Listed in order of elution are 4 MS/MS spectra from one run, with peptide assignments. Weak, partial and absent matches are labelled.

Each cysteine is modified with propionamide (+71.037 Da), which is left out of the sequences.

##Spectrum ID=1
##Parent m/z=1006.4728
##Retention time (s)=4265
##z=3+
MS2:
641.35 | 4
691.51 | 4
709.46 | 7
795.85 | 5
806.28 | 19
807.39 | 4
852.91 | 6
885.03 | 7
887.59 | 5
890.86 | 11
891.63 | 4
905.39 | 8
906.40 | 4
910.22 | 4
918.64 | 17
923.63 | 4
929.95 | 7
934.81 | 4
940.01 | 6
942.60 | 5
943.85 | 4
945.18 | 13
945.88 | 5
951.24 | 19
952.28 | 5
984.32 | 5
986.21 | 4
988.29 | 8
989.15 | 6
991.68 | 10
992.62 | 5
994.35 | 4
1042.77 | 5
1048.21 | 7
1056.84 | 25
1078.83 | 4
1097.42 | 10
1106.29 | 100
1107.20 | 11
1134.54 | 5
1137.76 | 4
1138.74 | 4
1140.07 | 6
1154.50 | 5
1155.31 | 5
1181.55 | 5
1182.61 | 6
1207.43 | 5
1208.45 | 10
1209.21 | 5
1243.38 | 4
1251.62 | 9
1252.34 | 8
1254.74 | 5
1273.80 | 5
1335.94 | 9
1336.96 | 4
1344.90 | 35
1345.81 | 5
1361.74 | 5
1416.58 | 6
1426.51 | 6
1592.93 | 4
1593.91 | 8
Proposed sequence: HVSNASIKEPN[Deamidated]GGINANMYLVGM[Oxidation]SWYF via the M+1 peak [45%] / HVSNASIKEPNGGIN[Deamidated]ANMYLVGM[Oxidation]SWYF via the M+1 peak [10%]
Neutral mass: 3016.397 Da (M+1 peak)
Identified fragments, assuming the first:
y6: 806.28
y7: 905.39
y9: 1181.55
y20²⁺: 1154.50
y22²⁺: 1254.74
b7: 709.46
b16²⁺: 795.85
b17²⁺: 852.91
b18²⁺: 918.64
b20²⁺: 1056.84
b21²⁺: 1106.29
b22²⁺: 1134.54
b23²⁺: 1208.45
b24²⁺: 1251.62
b25²⁺: 1344.90
b26³⁺: 951.24
b21-H2O²⁺ or b21-NH3²⁺: 1097.42
y6 isotope: 807.39
y7 isotope: 906.40

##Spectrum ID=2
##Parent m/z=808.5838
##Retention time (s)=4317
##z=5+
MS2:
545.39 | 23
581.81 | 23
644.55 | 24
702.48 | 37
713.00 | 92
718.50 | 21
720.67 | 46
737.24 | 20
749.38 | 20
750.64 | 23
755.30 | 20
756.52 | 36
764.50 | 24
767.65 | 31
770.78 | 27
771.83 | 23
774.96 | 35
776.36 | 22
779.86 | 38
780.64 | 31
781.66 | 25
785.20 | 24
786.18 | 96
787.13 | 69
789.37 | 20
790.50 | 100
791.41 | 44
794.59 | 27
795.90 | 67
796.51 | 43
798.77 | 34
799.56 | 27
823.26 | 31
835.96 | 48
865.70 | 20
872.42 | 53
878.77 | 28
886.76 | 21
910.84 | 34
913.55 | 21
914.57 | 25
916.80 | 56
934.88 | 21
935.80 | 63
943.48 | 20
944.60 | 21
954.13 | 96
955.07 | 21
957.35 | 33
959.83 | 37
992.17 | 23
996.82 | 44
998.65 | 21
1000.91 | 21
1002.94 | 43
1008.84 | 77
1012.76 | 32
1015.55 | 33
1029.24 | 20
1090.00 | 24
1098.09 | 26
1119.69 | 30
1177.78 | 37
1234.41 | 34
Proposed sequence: NYHAWDPMFENQTNGHIINALFPQSNAHNIDLMGK via the M+1 peak [65%] / NYHAWDPMFENQTN[Deamidated]GHIINALFPQSNAHNIDLMGK [15%]
Neutral mass: 4037.883 Da (M+1 peak)
Identified fragments, assuming the first:
y7: 790.50
y9: 998.65
y17²⁺: 935.80
y18²⁺: 992.17
y23³⁺: 835.96
y25³⁺: 916.80
y27³⁺: 1008.84
b8: 1015.55
b9²⁺: 581.81
b20²⁺: 1177.78
b21²⁺: 1234.41
b21³⁺: 823.26
y24³⁺ or y16²⁺: 878.77
y7 isotope: 791.41

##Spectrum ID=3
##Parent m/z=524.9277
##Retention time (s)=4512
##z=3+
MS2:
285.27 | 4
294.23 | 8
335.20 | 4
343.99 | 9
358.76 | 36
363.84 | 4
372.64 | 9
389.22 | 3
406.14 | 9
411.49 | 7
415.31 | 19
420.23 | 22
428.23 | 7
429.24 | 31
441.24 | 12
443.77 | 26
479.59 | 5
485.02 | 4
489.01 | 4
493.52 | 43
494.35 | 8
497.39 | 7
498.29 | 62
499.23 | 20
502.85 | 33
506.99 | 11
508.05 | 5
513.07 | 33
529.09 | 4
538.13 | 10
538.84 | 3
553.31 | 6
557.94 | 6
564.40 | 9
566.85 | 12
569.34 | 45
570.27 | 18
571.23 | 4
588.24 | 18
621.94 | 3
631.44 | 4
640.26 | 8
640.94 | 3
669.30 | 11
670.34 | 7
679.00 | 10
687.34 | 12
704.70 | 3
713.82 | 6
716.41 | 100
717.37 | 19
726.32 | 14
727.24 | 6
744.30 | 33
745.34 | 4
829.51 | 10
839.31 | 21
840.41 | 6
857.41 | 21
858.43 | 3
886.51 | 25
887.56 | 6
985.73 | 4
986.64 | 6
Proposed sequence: ESNN[Deamidated]AAVGIFAGFFK [70%] / ESN[Deamidated]NAAVGIFAGFFK [30%]
Neutral mass: 1571.761 Da
Identified fragments, assuming the first:
y2: 294.23
y3: 441.24
y4: 498.29
y5: 569.34
y5²⁺: 285.27
y6: 716.41
y6²⁺: 358.76
y7: 829.51
y7²⁺: 415.31
y8: 886.51
y8²⁺: 443.77
y9²⁺: 493.52
y11²⁺: 564.40
y12²⁺: 621.94
y13²⁺: 679.00
b6: 588.24
b7: 687.34
b8: 744.30
b8²⁺: 372.64
b9: 857.41
b9²⁺: 429.24
b10²⁺: 502.85
b11²⁺: 538.13
b12²⁺: 566.85
b13²⁺: 640.26
b4-H2O: 428.23
b7-H2O: 669.30
b7-H2O²⁺: 335.20
b8-H2O: 726.32
b9-H2O²⁺: 420.23
y6 isotope: 717.37
b8-H2O isotope: 727.24
b8 isotope: 745.34
b9 isotope: 858.43
y8 isotope: 887.56

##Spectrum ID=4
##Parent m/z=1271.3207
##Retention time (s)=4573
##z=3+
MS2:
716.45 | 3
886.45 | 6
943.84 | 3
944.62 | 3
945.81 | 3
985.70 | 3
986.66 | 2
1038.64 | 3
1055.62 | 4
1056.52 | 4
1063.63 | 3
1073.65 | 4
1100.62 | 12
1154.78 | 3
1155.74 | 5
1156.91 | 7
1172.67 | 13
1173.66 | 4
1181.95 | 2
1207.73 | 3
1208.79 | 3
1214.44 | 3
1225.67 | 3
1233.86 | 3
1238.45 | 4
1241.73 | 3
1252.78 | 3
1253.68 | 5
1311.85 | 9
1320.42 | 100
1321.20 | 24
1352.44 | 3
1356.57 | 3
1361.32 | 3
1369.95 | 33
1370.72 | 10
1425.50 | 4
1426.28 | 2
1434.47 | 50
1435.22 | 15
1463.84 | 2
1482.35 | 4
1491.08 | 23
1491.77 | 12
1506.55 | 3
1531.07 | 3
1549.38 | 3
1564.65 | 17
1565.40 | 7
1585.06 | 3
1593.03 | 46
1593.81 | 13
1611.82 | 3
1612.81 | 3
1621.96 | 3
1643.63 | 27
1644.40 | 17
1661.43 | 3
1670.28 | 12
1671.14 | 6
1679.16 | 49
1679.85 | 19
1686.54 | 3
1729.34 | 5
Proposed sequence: GIANVATGFLEVPQTIGQEWKESNNAAVGIFAGFFK via the M+1 peak [70%] / GIANVATGFLEVPQTIGQEWKESN[Deamidated]NAAVGIFAGFFK [15%] / GIANVATGFLEVPQ[Deamidated]TIGQEWKESNNAAVGIFAGFFK [10%] / GIANVATGFLEVPQTIGQEWKESNN[Deamidated]AAVGIFAGFFK [5%]
Neutral mass: 3810.940 Da (M+1 peak)
Identified fragments, assuming the first:
y6: 716.45
y8: 886.45
y9: 985.70
y20²⁺: 1100.62
y22²⁺: 1207.73
y24²⁺: 1320.42
y25²⁺: 1369.95
y26²⁺: 1434.47
y27²⁺: 1491.08
y28²⁺: 1564.65
y29²⁺: 1593.03
y30²⁺: 1643.63
y31²⁺: 1679.16
b10: 944.62
b11: 1073.65
b12: 1172.67
b16: 1611.82
b29²⁺: 1491.77
b31²⁺: 1621.96
y10-H2O: 1038.64
b11-H2O: 1055.62
y31-H2O²⁺ or y31-NH3²⁺: 1670.28
y9 isotope: 986.66
b12 isotope: 1173.66
b16 isotope: 1612.81

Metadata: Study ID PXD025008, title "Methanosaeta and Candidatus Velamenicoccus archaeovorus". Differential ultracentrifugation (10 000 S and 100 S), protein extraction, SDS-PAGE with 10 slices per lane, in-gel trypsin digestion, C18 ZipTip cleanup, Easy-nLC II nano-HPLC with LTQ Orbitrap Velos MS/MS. The sample: run type: fraction series; organism: Methanosaeta and Candidatus Velamenicoccus archaeovorus (enrichment culture); material: cells; medium: methanogenic medium with limonene as carbon source; fraction: gel slice 10. The proteins were cleaved with trypsin. Recorded with CID fragmentation (instrument: LTQ Orbitrap Velos). Low-resolution MS/MS; allow 0.5 m/z on fragment masses.